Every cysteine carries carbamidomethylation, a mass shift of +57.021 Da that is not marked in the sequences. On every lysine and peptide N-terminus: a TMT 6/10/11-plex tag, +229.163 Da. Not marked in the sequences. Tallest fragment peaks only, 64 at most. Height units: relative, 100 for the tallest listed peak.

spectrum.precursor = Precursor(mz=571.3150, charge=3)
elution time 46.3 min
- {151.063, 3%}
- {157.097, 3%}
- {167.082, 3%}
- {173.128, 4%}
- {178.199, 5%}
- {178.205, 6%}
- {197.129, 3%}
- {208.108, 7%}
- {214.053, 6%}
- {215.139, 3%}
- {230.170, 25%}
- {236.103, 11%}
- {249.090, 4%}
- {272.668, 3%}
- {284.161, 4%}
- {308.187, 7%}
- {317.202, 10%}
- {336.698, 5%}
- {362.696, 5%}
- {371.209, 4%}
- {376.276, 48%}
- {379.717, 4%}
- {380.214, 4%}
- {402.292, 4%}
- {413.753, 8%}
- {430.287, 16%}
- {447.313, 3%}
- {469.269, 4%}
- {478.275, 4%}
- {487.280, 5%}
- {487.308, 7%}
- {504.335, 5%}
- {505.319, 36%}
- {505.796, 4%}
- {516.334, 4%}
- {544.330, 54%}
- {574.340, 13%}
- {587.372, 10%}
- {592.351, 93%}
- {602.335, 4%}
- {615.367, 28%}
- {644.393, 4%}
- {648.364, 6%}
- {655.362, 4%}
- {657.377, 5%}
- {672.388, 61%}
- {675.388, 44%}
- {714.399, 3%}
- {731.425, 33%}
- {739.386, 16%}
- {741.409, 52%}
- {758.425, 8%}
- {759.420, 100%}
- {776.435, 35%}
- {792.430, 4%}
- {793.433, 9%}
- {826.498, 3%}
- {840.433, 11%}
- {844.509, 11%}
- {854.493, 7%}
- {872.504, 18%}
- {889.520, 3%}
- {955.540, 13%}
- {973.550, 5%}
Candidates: {"SLNAGSLTM[+15.9949]SEK": "almost certain"}
Molecular formula: C66[13C]8H128N16[15N]2O25S | Mass error: +0.2 ppm | Explained intensity: 83% | Bonds covered: 11 of 11 | From protein: UTP--glucose-1-phosphate uridylyltransferase (Ugp2, Q91ZJ5) | Protein positions: 410-421 | Taxon: Mus musculus | Specificity: one end was not made by the enzyme
Ions assigned:
376.276	y1
505.319	y2
592.351	y3
739.386	y4
840.433	y5
317.202	b1
430.287	b2
544.330	b3
615.367	b4
672.388	b5
759.420	b6
872.504	b7
973.550	b8
487.308	y2-H2O
574.340	y3-H2O
675.388	y4-CH4SO
776.435	y5-CH4SO
889.520	y6-CH4SO
655.362	b5-NH3
741.409	b6-H2O
854.493	b7-H2O
955.540	b8-H2O
402.292	a2
516.334	a3
587.372	a4
644.393	a5
731.425	a6
844.509	a7
197.129	internal-LT-H2O
215.139	internal-LT
249.090	internal-TM[+15.9949]
230.170	intact tag

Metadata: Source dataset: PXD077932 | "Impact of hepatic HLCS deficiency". The biological source of the sample is Mus musculus. Recorded for this sample: run type: fraction series; material: liver; genotype: Hlcs floxed; time: 24 h fasted; tmt mix: eGFP-injected control and iCre-injected Hlcs liver knockout; fraction: 4. Proteins were proteolysed with trypsin. Tandem mass spectra were obtained on Orbitrap Fusion Lumos by means of HCD fragmentation.